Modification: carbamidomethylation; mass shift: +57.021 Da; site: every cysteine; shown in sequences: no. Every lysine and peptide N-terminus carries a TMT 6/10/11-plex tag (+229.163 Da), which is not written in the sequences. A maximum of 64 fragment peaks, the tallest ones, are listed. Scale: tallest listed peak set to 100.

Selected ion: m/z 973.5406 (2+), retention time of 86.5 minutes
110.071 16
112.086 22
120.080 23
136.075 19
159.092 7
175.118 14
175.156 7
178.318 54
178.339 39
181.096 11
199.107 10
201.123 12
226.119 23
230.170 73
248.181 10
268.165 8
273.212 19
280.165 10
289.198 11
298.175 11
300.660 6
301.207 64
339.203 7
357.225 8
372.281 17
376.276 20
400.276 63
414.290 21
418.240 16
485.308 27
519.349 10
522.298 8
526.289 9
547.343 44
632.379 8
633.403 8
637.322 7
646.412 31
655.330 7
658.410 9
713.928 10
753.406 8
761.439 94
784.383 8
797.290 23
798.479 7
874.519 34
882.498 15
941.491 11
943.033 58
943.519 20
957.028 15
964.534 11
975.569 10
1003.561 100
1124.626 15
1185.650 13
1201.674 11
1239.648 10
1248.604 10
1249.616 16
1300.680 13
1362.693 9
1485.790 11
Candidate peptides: no peptide assigned
Measured neutral mass: 1945.067 Da

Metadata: The analysed material came from Homo sapiens. The sample: material: cultured cells. Enzyme used for proteolysis: trypsin. Spectra were acquired by HCD fragmentation; the instrument was Orbitrap Fusion Lumos.